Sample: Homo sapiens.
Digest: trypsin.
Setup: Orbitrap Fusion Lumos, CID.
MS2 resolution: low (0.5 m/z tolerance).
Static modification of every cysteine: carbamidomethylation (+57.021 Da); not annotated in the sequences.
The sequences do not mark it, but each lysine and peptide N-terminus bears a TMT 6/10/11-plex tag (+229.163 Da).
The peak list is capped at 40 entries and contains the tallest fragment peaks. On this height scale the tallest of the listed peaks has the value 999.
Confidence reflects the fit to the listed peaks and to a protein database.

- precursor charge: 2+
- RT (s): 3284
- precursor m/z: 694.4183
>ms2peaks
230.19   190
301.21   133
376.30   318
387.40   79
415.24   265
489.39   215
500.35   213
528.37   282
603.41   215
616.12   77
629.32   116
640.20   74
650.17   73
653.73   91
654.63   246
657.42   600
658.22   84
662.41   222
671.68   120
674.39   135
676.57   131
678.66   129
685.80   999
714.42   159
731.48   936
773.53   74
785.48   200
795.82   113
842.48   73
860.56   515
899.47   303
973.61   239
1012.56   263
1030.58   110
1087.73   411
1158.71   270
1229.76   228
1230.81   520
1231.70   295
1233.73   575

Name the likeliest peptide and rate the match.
{"ANLEGANLK": "near certain"}

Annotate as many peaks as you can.
b1 (301.21), y1 (376.30), a2 (387.40), b2 (415.24), y2 (489.39), a3 (500.35), b3 (528.37), y3 (603.41), b4 (657.42), b4 isotope (658.22), y4 (674.39), prec-H2O++ (685.80), b5 (714.42), y5 (731.48), b6 (785.48), y6-H2O (842.48), y6 (860.56), b7 (899.47), y7 (973.61), b8 (1012.56), y8 (1087.73)